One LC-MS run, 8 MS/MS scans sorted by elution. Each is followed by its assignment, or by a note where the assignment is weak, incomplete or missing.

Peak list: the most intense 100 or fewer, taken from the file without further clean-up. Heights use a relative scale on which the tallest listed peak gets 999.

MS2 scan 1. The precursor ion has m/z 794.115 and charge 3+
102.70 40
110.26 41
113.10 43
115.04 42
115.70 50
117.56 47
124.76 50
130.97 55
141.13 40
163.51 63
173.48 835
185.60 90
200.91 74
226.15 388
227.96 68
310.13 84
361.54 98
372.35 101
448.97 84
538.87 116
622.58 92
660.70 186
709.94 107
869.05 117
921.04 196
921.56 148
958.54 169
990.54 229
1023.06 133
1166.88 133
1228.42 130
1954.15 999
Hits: not identified
Neutral mass: 2379.323 Da

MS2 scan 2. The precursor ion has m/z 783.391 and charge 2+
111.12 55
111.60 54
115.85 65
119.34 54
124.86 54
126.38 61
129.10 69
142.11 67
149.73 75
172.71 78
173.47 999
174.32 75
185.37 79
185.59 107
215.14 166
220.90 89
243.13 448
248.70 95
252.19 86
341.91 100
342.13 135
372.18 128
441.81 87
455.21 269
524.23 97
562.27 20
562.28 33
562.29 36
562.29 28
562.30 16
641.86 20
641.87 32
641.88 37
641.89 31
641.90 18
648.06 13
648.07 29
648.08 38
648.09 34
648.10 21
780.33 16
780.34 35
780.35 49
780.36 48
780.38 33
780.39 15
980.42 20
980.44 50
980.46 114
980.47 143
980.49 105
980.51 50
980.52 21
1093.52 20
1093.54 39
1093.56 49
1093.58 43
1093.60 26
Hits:
#1 IEETISIAM(ox)ATKEN - 0.90
Formula: C65H112N16O26S
Bonds covered: 6 of 13
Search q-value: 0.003
Neutral mass: 1564.767 Da
Order taken from the database: I1-E2, S6-I7, A8-M9, A10-N14
Annotation: y5 = 562.29; y7 = 780.35; y9 = 980.47; y10 = 1093.56; b2 = 243.13; b3 = 372.18; b4-H2O = 455.21; a2 = 215.14

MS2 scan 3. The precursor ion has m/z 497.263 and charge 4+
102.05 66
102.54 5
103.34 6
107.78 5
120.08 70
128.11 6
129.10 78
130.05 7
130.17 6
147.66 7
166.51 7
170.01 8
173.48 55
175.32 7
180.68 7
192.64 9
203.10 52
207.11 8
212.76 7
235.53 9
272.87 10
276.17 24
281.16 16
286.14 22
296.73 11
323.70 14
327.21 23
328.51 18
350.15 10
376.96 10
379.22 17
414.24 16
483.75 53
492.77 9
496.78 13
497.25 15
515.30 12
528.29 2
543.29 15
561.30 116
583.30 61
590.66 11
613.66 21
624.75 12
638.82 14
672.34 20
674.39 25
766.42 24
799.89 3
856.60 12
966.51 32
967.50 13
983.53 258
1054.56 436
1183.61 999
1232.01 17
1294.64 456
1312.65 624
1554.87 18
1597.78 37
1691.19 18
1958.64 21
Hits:
#1 FKLGDLEEAPERERLPS - 0.99
Formula: C87H140N24O29
Bonds covered: 10 of 16
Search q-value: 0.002
Neutral mass: 1985.023 Da
Order taken from the database: G4-D5, P10-E11, R12-L15, P16-S17
Annotation: y2 = 203.10; y6++ = 379.22; y8 = 983.53; y8+++ = 328.51; y9 = 1054.56; y10 = 1183.61; y11 = 1312.65; y14 = 1597.78; y16+++ = 613.66; b2 = 276.17; b5 = 561.30; b5++ = 281.16; b6 = 674.39; y8-NH3 = 966.51; y8-NH3++ = 483.75; y10-H2O++ = 583.30; y11-H2O = 1294.64; b5-H2O = 543.29; int. LGD = 286.14; int. KLGD = 414.24; immonium E = 102.05; immonium F = 120.08

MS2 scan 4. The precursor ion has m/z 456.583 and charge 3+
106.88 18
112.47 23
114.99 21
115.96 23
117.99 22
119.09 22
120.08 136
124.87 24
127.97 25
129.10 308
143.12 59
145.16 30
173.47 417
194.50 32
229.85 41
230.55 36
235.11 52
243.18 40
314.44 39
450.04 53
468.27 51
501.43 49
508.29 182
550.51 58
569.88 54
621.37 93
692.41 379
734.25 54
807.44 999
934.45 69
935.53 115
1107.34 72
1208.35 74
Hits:
#1 VADFKDALARVY - 0.90
Formula: C63H98N16O18
Bonds covered: 5 of 11
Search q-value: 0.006
Neutral mass: 1366.727 Da
Order taken from the database: V1-F4, A9-Y12
Annotation: y4 = 508.29; y5 = 621.37; y6 = 692.41; y7 = 807.44; y8 = 935.53; y8++ = 468.27; a2 = 143.12; immonium F = 120.08

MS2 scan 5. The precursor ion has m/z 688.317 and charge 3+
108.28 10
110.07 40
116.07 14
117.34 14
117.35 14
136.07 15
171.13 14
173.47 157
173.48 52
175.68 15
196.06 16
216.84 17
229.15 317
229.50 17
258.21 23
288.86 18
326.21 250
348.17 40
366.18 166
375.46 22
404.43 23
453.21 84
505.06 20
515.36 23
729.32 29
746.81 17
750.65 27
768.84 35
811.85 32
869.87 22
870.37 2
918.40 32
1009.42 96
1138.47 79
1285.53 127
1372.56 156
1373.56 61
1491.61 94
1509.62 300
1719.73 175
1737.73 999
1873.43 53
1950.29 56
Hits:
#1 DIHSFEGTFTREDSDPPI - 0.90
Formula: C90H131N23O33
Bonds covered: 6 of 17
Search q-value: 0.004
Neutral mass: 2061.929 Da
Order taken from the database: D1-H3, F5-E6, G7-S14, P17-I18
Annotation: y2 = 229.15; y3 = 326.21; b3 = 366.18; b4 = 453.21; b6 = 729.32; b14++ = 811.85; b15 = 1737.73; b3-H2O = 348.17; b15-H2O = 1719.73; immonium H = 110.07

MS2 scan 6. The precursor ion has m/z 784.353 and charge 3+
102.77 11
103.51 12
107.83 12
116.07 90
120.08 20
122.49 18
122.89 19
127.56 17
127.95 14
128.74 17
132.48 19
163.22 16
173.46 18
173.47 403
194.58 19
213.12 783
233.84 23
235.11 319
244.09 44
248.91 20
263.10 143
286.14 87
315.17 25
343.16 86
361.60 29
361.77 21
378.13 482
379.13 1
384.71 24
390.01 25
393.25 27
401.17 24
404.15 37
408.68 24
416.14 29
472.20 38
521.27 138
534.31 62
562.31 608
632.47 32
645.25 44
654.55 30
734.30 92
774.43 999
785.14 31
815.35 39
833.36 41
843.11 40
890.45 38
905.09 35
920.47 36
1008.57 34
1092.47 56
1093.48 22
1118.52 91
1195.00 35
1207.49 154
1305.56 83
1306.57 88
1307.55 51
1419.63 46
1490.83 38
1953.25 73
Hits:
#1 DFDLGDAVVDGENDDPRPPNPP - 0.90
Formula: C100H147N27O39
Bonds covered: 10 of 21
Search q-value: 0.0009
Neutral mass: 2350.037 Da
Order taken from the database: D1-F2, L4-A7, D10-E12, N13-D15, P16-R17, P18-N20
Annotation: y1 = 116.07; y2 = 213.12; y5 = 521.27; y7 = 774.43; y10 = 1118.52; y13 = 1419.63; b2 = 263.10; b3 = 378.13; b7 = 734.30; b8 = 833.36; b6-H2O = 645.25; b8-H2O = 815.35; a2 = 235.11; int. EN = 244.09; int. DLG = 286.14; int. GDAV = 343.16; int. DLGD = 401.17; int. DGEN = 416.14; int. PRPPN = 562.31; immonium F = 120.08; b3 isotope = 379.13

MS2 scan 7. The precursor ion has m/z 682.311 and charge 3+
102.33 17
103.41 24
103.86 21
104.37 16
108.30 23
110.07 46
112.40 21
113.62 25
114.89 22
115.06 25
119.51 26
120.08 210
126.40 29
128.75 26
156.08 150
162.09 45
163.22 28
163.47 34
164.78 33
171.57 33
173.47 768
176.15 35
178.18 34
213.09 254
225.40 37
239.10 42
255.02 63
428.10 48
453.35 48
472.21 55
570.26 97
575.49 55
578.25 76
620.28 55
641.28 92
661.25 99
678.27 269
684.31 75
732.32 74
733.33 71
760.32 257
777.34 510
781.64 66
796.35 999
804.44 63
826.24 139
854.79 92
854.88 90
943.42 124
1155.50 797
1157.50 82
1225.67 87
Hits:
#1 VGDYENVIPDFPEDEGIH - 0.90
Formula: C91H129N21O33
Bonds covered: 7 of 17
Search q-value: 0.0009
Neutral mass: 2043.911 Da
Order taken from the database: V1-N6, P9-D10, P12-E13, D14-I17
Annotation: y1 = 156.08; y5 = 570.26; y7 = 796.35; y8 = 943.42; y8++ = 472.21; y10 = 1155.50; y10++ = 578.25; b6 = 678.27; b7 = 777.34; b6-NH3 = 661.25; b7-NH3 = 760.32; int. PD = 213.09; int. PEDEGI = 641.28; immonium H = 110.07; immonium F = 120.08

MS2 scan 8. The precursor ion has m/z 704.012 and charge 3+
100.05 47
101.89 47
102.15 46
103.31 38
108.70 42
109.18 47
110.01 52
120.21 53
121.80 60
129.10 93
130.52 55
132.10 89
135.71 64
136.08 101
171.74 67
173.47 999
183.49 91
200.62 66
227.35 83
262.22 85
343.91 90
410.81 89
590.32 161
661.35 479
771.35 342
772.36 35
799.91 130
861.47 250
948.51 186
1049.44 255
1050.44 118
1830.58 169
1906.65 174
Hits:
#1 DPSTLEQYDLSSLAKSEGGL - 0.90
Formula: C90H144N22O36
Bonds covered: 6 of 19
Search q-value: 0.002
Neutral mass: 2109.014 Da
Order taken from the database: D1-Q7, Y8-D9, L10-S11, S12-L13, K15-G19
Annotation: y1 = 132.10; y6 = 590.32; y7 = 661.35; y9 = 861.47; b7 = 771.35; b9 = 1049.44; immonium Y = 136.08; b7 isotope = 772.36; b9 isotope = 1050.44

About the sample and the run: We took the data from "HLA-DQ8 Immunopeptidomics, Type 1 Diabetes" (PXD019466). Origin (species): Homo sapiens. Sample details: material: B lymphoblastoid cells (EBV-transformed), HLA-DQ8 immunopurified peptides; extract: anti-HLA-DQ immunoaffinity, acid elution. These peptides were analyzed without prior protease digestion. The peptides were measured on Orbitrap Fusion.